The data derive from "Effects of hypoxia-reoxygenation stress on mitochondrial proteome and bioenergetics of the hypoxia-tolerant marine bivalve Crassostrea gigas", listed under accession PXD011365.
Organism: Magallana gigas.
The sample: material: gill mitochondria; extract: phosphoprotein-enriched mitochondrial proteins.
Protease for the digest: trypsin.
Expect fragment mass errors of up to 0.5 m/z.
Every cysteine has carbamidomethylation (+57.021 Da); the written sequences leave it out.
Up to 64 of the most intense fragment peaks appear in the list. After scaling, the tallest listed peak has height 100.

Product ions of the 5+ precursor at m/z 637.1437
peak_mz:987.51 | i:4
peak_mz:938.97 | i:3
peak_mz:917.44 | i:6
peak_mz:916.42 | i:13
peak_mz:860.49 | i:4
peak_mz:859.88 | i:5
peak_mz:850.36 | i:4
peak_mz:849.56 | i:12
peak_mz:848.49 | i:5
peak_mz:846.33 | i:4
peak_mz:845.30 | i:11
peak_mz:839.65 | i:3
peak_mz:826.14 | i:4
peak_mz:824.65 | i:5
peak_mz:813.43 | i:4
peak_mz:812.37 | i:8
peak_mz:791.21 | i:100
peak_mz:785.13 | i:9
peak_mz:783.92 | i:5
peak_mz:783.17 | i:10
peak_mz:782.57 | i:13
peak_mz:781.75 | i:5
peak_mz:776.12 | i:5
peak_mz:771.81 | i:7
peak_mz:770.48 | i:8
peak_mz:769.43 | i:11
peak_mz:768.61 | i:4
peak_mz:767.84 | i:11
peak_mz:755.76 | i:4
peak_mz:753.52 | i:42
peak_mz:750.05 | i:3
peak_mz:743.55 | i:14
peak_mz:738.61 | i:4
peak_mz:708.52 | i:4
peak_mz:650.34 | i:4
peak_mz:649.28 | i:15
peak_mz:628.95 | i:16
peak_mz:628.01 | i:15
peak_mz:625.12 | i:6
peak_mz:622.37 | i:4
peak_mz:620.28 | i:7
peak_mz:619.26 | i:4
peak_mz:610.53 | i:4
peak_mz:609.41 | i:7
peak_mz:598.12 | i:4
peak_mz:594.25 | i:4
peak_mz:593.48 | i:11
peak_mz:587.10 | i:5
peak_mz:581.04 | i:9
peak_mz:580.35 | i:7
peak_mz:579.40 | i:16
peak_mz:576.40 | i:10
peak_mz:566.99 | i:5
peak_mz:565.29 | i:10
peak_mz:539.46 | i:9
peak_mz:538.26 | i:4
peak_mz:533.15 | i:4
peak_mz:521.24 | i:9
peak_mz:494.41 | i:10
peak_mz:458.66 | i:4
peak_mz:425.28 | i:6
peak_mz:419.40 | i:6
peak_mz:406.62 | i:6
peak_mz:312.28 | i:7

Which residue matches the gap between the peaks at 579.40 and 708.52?
A difference of 129.12 is observed; it matches glutamate (E), residue mass 129.04.

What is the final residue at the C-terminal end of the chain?
Lysine, written K.

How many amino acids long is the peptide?
26 residues long.

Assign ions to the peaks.
b20^3 (791.21); b19^3 (753.52); b5 (579.40); y5 (649.28); y19^3 (782.57); b8-H2O (916.42); b21^3 (845.30); y9^2 (576.40); y4 (521.24); y6 (812.37); b5+i (580.35); y5+i (650.34); y6+i (813.43); b6 (708.52)

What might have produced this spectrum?
  VIRPLEEPVQFNHKPFVPELYQCTLK (high)